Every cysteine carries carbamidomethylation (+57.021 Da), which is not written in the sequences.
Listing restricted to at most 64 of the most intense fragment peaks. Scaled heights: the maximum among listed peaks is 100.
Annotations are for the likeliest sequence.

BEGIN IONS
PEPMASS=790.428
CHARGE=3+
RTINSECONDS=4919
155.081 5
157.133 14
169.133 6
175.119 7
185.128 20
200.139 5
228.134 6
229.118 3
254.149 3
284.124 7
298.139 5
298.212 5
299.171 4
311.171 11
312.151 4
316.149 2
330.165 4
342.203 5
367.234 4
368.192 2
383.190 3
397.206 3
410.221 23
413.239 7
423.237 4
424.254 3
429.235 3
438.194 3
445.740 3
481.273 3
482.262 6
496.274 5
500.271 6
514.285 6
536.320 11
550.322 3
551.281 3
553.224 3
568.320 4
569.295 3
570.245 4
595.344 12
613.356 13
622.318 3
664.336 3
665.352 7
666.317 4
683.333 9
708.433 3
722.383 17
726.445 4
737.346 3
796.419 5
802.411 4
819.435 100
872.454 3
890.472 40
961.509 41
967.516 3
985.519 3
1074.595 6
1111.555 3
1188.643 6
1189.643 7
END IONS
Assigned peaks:
| m/z | ion |
|---|---|
| 819.435 | y7 |
| 961.509 | y9 |
| 890.472 | y8 |
| 410.221 | y7²⁺ |
| 185.128 | b2 |
| 722.383 | y6 |
| 157.133 | a2 |
| 613.356 | b6 |
| 595.344 | b6-H2O |
| 311.171 | internal PVN |
| 536.320 | y4 |
| 175.119 | y1 |
| 413.239 | b4 |
| 284.124 | internal PGE |
| 1189.643 | y11+i |
| 1074.595 | y10 |
| 1188.643 | y11 |
| 514.285 | b5 |
| 228.134 | internal NL |
| 298.212 | b3 |
| 342.203 | internal LLD |
| 298.139 | internal DTV-H2O |
| 496.274 | b5-H2O |
| 200.139 | internal NL-CO |
| 155.081 | internal GP |
| 423.237 | y3 |
| 726.445 | b7 |
| 330.165 | internal LDT |
| 802.411 | y7-NH3 |
| 312.151 | internal LDT-H2O |
| 299.171 | internal NLA |
| 254.149 | internal GPV |
| 424.254 | internal PVNL |
| 985.519 | b10 |
| 445.740 | y8²⁺ |
| 872.454 | y8-H2O |
| 229.118 | internal LD |
| 967.516 | b10-H2O |
| 397.206 | internal PGEL |
| 429.235 | internal LDTV |
| 708.433 | b7-H2O |
| 316.149 | internal DTV |
| 368.192 | internal GPVN |
What it could be:
- ALLDTVIDSGPVNLAAPGELTFR - 99%
Modifications: none
Formula: C106H173N27O34
Calculated mass: 2368.2638 Da
Intensity explained: 84%
Cleavages seen: 16 of 22
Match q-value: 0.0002
Protein's organism: Mycobacterium tuberculosis
Neutral mass: 2368.262 Da
Order not fixed by the main ion series: A1-L2, D8-G10, P11-V12, G18-E19, T21-F22

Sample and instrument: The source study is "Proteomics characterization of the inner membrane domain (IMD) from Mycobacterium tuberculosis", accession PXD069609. The origin of the sample is Mycobacterium tuberculosis TBR27. Recorded for this sample: material: inner membrane domain fraction; medium: Middlebrook 7H9 with OADC. Enzymatic digestion was performed using trypsin. Acquired on Q Exactive.